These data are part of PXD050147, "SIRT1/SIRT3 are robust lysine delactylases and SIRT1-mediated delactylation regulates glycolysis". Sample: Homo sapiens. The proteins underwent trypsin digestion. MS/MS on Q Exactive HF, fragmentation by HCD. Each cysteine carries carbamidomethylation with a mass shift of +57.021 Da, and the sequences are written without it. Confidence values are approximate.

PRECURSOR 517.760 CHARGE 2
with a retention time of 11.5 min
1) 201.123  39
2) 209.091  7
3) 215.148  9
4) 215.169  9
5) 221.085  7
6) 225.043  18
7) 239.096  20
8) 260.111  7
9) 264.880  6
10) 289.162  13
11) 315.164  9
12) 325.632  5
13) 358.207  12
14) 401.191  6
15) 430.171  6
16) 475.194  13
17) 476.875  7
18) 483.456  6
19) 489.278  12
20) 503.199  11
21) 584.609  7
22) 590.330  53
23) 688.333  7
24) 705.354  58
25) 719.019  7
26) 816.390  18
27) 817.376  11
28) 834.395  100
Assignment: SLEDTK[Lactyl]NR (prob. 0.75)
Neutral mass: 1033.505 Da
Labelled peaks:
ion	m/z
b2+	201.123
y2+	289.162
int K[Lactyl]N	315.164
y3+	489.278
y4+	590.330
y5-NH3+	688.333
y5+	705.354
y6-H2O+	816.390
y6-NH3+	817.376
y6+	834.395